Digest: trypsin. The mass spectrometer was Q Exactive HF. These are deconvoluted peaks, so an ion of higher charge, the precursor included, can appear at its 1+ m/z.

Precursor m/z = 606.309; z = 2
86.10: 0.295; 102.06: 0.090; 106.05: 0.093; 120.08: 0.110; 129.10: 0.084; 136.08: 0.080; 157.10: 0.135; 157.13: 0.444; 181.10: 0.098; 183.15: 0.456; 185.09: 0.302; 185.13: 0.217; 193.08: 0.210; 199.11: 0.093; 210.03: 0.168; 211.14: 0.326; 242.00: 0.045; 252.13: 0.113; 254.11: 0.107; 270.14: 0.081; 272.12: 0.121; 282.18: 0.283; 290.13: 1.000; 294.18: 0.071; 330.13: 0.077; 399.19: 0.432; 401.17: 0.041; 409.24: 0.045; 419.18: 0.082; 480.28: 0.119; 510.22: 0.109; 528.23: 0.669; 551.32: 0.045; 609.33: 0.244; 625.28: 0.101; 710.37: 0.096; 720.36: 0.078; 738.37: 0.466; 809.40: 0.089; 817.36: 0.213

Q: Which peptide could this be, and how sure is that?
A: AIPLPTAEEPSS
Estimated confidence: high, 99%

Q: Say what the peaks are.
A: y1 106.05; y2 193.08; y3 290.13; y4 419.18; y8 817.36; b2 185.13; b3 282.18; y3-H2O 272.12; y4-H2O 401.17; a2 157.13; int PTA-H2O 252.13; int PTA 270.14; int AEE 330.13; int PTAE 399.19; int PLPT 409.24; int PTAEE 528.23; int PLPTAE 609.33; int PTAEEP 625.28; imm L/I 86.10; imm E 102.06

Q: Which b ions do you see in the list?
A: b2 and b3.

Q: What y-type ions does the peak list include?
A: y1, y2, y3, y4 and y8.

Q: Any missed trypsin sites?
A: It has none.

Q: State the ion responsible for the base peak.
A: The annotation at m/z 290.13 is y3, which stands for the last 3 residues (PSS), charge 1+.